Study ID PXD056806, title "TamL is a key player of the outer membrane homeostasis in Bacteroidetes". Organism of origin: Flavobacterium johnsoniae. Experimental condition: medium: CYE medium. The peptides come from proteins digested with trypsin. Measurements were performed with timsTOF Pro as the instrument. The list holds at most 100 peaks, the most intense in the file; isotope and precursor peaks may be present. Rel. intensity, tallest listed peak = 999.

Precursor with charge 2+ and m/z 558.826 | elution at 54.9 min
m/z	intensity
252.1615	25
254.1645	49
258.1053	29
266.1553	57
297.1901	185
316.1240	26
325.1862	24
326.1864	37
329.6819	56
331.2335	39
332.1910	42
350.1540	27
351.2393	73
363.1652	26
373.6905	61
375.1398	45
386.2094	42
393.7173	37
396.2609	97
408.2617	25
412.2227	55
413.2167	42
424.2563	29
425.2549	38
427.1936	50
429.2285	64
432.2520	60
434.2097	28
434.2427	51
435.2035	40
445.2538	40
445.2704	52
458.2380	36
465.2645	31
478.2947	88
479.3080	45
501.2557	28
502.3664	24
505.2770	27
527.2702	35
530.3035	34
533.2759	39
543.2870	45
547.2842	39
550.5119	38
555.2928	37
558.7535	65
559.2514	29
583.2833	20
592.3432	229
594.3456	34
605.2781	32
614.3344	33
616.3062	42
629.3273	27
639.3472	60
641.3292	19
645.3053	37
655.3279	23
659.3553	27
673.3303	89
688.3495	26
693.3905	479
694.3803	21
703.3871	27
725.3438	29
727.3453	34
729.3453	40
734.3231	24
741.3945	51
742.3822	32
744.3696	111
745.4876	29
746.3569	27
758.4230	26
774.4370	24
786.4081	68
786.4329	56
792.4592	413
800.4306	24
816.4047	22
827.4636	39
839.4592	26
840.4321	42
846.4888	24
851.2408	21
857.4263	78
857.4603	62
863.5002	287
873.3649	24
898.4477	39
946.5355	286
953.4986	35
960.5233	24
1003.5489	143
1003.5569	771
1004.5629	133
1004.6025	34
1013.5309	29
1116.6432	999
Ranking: {"IGT[Dehydrated]AVTNFAIK": "90%"}
Chemical formula: C52H85N13O14
Monoisotopic mass: 1115.6339 Da
Bonds covered: 9 of 10
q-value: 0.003
Fragment assignments: y3 = 331.2335; y5 = 592.3432; y6 = 693.3905; y7 = 792.4592; y8 = 863.5002; y8^2 = 432.2520; y9 = 946.5355; y10 = 1003.5569; b4 = 325.1862; b5 = 424.2563; b7 = 639.3472; b8 = 786.4081; b9 = 857.4603; b9-NH3 = 840.4321; b10-NH3 = 953.4986; a4 = 297.1901; a5 = 396.2609; a8 = 758.4230; parent = 1116.6432; int. TNF = 363.1652; y10 13C = 1004.5629